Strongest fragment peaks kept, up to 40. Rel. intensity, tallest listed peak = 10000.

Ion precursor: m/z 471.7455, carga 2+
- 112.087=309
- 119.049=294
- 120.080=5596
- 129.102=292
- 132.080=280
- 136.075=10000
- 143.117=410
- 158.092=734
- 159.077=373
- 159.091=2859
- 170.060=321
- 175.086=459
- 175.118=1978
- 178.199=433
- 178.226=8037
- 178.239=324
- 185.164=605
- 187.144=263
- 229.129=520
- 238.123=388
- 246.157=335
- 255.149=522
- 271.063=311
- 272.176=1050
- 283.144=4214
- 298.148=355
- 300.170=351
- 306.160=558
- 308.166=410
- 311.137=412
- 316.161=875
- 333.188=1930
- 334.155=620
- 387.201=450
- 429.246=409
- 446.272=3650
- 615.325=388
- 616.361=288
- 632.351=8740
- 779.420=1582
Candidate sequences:
1) YFWLSAR (firm)
Calculated monoisotopic mass: 941.4759 Da | Error: +0.5 ppm | Share of listed intensity explained: 78% | Backbone bonds with an ion: 6 of 6 | Measured neutral mass: 941.476 Da
Fragment assignments:
m/z 175.118: y1+
m/z 246.157: y2+
m/z 333.188: y3+
m/z 446.272: y4+
m/z 632.351: y5+
m/z 779.420: y6+
m/z 311.137: b2+
m/z 158.092: y1-NH3+
m/z 229.129: y2-NH3+
m/z 316.161: y3-NH3+
m/z 429.246: y4-NH3+
m/z 615.325: y5-NH3+
m/z 308.166: y5-NH3++
m/z 283.144: a2+
m/z 159.077: SA internal
m/z 272.176: WL-CO internal
m/z 300.170: WL internal
m/z 306.160: FW-CO internal
m/z 334.155: FW internal
m/z 387.201: WLS internal
m/z 112.087: R-NH3 immonium
m/z 120.080: F immonium
m/z 136.075: Y immonium
m/z 159.091: W immonium

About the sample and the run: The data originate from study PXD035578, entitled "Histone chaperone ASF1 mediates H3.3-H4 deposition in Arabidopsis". Derived from Arabidopsis thaliana. Co-immunoprecipitation of epitope-tagged ASF1 from young inflorescences; urea digestion with Lys-C and trypsin; C18 desalting; 140 min nano-LC gradient on an in-house ReproSil C18 column; Orbitrap Fusion/Lumos MS/MS. Experimental condition: strain: Col-0; method: IP-MS, 140 min gradient, Orbitrap. enzyme=trypsin. The technique used to fragment the peptides was HCD.